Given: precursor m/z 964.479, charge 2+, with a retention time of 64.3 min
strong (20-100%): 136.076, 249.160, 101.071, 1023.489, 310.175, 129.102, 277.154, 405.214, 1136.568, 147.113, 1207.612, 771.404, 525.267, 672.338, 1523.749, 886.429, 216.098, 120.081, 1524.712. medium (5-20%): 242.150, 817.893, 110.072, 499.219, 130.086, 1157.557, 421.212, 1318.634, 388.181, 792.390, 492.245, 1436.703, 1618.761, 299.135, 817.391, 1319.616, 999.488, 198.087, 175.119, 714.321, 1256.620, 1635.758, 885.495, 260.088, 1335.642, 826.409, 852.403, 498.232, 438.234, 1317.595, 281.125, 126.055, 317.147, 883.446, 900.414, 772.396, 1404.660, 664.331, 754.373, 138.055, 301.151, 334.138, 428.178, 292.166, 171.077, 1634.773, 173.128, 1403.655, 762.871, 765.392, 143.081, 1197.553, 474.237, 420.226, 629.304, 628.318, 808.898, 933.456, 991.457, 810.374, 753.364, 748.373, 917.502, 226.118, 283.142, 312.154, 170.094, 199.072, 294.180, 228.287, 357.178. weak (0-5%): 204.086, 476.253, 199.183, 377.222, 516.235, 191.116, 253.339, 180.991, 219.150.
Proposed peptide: YLQSTQAIHDVFSQYK
Match probability: 99%
Molecular formula: C88H130N22O27
Cleavages seen: 13 of 15
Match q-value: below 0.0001
Source protein: Actin-histidine N-methyltransferase (SETD3, Q86TU7)
Location: 196-211
Stretches of unproven order: Y1-L2, T5-Q6
Fragment ions:
| m/z | ion |
|---|---|
| 101.071 | imm Q |
| 110.072 | imm H |
| 120.081 | imm F |
| 129.102 | y1-H2O |
| 130.086 | y1-NH3 |
| 136.076 | imm Y |
| 147.113 | y1 |
| 198.087 | QS-H2O internal |
| 216.098 | QS internal |
| 242.150 | LQ internal |
| 249.160 | a2 |
| 277.154 | b2 |
| 283.142 | TQA-H2O internal |
| 292.166 | y2-H2O |
| 299.135 | QST-H2O internal |
| 301.151 | TQA internal |
| 310.175 | y2 |
| 317.147 | QST internal |
| 377.222 | a3 |
| 388.181 | b3-NH3 |
| 405.214 | b3 |
| 420.226 | y3-H2O |
| 421.212 | y3-NH3 |
| 438.234 | y3 |
| 474.237 | b4-H2O |
| 492.245 | b4 |
| 525.267 | y4 |
| 672.338 | y5 |
| 753.364 | y13-H2O^2+ |
| 754.373 | y6-NH3 |
| 771.404 | y6 |
| 792.390 | b7 |
| 817.893 | y14-NH3^2+ |
| 826.409 | y14^2+ |
| 886.429 | y7 |
| 1023.489 | y8 |
| 1136.568 | y9 |
| 1157.557 | b10 |
| 1207.612 | y10 |
| 1256.620 | b11 |
| 1318.634 | y11-NH3 |
| 1436.703 | y12 |
| 1523.749 | y13 |
| 1634.773 | y14-NH3 |

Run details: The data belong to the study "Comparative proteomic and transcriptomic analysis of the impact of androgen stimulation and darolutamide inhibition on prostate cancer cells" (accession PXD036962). Organism(s): Homo sapiens. Sample details: strain: VCaP; material: prostate cancer cell line. The proteins underwent trypsin digestion. Data were collected with HCD fragmentation on Q Exactive Plus.